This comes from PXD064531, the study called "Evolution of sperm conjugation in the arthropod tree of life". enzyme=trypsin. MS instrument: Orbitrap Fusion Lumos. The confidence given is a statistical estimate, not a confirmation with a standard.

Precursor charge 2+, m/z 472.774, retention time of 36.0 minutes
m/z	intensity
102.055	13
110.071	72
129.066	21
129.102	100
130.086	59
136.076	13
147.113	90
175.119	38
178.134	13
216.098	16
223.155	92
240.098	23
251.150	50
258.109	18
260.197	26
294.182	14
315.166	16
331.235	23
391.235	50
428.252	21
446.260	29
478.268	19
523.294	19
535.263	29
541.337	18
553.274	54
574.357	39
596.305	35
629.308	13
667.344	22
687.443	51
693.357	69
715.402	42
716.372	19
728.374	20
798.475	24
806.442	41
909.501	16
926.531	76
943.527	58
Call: EQLKDALK (secure)
Mods: none
Calculated mass: 943.5338 Da
Order taken from the database: E1-Q2
Peaks accounted for:
147.113  y1
260.197  y2
331.235  y3
446.260  y4
574.357  y5
687.443  y6
258.109  b2
129.102  y1-H2O
130.086  y1-NH3
428.252  y4-H2O
798.475  y7-NH3
240.098  b2-H2O
596.305  b5-H2O
667.344  b6-H2O
102.055  a1
315.166  int. KDA
Likely also present: HITNSPFK [z=2] - b2 251.150, y2 294.182, y3 391.235, y4 478.268, b5 553.274, y6 693.357, y7 806.442